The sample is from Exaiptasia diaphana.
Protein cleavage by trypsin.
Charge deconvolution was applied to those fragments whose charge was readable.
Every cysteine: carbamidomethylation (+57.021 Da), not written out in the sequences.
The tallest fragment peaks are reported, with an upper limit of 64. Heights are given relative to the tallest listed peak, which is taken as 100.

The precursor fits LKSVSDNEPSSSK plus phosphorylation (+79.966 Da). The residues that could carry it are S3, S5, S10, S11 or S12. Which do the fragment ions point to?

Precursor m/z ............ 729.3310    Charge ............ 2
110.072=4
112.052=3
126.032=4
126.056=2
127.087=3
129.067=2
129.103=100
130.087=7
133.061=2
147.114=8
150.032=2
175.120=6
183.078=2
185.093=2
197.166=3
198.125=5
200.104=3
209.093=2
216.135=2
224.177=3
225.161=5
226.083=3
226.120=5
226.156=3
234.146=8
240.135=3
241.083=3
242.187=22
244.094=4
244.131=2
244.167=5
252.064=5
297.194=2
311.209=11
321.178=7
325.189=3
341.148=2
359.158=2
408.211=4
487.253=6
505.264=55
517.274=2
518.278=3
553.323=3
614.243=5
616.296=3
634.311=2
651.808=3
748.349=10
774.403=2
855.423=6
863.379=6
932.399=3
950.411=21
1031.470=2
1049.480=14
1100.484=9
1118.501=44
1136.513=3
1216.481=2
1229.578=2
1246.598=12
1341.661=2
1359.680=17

The fragment evidence, y_9 at 950.411 and y_10 at 1049.480, agrees with S3 but not with S5. A fit to y_5 at 505.264, y_9 at 950.411 and y_10 at 1049.480 is obtained with S3 and not with S10. What is seen for y_5 at 505.264, y_9 at 950.411 and y_10 at 1049.480 fits S3 and does not fit S11. site: S3 | peptide: LKS(+79.97)VSDNEPSSSK.

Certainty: 99%
Fragment annotation:
129.103  y_1-H2O
130.087  y_1-NH3
147.114  y_1
185.093  internal-PS
216.135  y_2-H2O
224.177  b_2-H2O
225.161  b_2-NH3
226.083  internal-NE-H2O
234.146  y_2
242.187  b_2
244.094  internal-NE
311.209  b_3-H3PO4
321.178  y_3
341.148  internal-NEP
359.158  internal-PSSS
408.211  y_4
487.253  y_5-H2O
505.264  y_5
616.296  y_6-H2O
634.311  y_6
748.349  y_7
855.423  b_8-H3PO4
863.379  y_8
932.399  y_9-H2O
950.411  y_9
1031.470  y_10-H2O
1049.480  y_10
1118.501  y_11-H3PO4
1216.481  y_11
1246.598  y_12-H3PO4